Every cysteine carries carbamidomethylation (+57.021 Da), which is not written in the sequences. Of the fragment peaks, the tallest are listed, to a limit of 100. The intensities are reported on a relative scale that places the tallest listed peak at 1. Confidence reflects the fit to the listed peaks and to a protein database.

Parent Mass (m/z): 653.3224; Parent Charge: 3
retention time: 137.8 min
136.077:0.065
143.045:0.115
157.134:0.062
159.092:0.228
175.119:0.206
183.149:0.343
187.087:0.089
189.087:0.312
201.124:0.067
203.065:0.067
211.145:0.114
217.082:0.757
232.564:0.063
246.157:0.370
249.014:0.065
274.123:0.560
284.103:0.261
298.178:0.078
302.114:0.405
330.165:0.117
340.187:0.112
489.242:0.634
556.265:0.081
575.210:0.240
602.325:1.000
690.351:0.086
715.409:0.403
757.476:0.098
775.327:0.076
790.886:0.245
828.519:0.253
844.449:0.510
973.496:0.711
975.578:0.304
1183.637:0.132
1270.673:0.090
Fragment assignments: y1 +R 175.12; y2 +A 246.16; y4 +NE 489.24; y5 +I 602.33; y6 +I 715.41; y7 +E 844.45; y8 +E 973.50; y10 +PI 1183.64; y11 +S 1270.67; b2 +DW 302.11; b5 +SDA 575.21; b7 +IS 775.33; b2-H2O 284.10; int(PI-CO) 183.15; int(IS) 201.12; int(SD) 203.07; int(PI) 211.15; int(ISP) 298.18; int(PIE) 340.19; Imm-W 159.09
Interpretation: DWSDAISPIEEIINEAR [0.99]
Mods: none | Elemental formula: C85H132N22O31 | Calculated monoisotopic mass: 1956.9429 Da | Precursor mass error: +1.3 ppm | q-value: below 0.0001 | Species: Paracoccus denitrificans | Neutral mass: 1956.945 Da | Order not fixed by the main ion series: D1-W2, S3-A5, P8-I9, N14-E15

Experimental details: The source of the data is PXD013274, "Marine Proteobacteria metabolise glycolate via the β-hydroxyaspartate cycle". The sample under study is from Paracoccus denitrificans PD1222. The sample: strain: PD1222; material: cells; time: mid-exponential phase; extract: SDS lysate, tryptic peptides (SP3). Proteins were subjected to digestion with trypsin. The peptides were measured on Q Exactive.